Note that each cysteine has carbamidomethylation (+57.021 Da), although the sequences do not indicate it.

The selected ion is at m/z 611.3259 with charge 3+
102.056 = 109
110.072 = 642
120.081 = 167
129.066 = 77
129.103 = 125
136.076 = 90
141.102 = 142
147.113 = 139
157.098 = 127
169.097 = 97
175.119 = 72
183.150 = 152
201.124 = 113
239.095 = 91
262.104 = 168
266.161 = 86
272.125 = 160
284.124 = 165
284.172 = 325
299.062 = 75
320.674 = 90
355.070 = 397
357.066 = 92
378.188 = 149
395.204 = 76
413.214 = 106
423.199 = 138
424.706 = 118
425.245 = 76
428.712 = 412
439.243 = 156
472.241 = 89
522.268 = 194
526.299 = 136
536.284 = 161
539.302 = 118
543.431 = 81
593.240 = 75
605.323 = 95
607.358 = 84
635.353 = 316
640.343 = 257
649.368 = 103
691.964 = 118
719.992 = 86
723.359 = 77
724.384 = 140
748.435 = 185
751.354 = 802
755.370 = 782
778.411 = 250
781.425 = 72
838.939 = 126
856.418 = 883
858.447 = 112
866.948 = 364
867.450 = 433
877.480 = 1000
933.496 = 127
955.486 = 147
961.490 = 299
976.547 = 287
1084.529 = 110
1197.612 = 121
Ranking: {"VGDIHILEVTN[Deamidated]NLEHK": "fairly high, 95%"}
Modifications: deamidation on N11
Chemical formula: C80H130N22O27
Precursor error: +4.5 ppm
Share of listed intensity explained: 65%
From protein: Zinc finger and BTB domain-containing protein 5 (ZBTB5, O15062)
Organism: Homo sapiens
Observed mass: 1830.956 Da
Peaks accounted for:
147.11 y1
284.17 y2
413.21 y3
526.30 y4
640.34 y5
320.67 y5^2
755.37 y6
378.19 y6^2
856.42 y7
428.71 y7^2
955.49 y8
1084.53 y9
1197.61 y10
724.38 y12^2
866.95 y15^2
157.10 b2
272.13 b3
522.27 b5
635.35 b6
748.44 b7
877.48 b8
439.24 b8^2
976.55 b9
539.30 b10^2
266.16 y2-18
395.20 y3-18
129.10 a2
607.36 a6
605.32 p-18^3
201.12 int. VT
423.20 int. GDIH
102.06 Imm-E
110.07 Imm-H
867.45 y15^2 13C

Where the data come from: Species: Homo sapiens. Sample details: strain: U2OS; material: cells; method: Q Exactive HF; fraction: F1. The proteins underwent trypsin digestion. MS/MS fragmentation: HCD.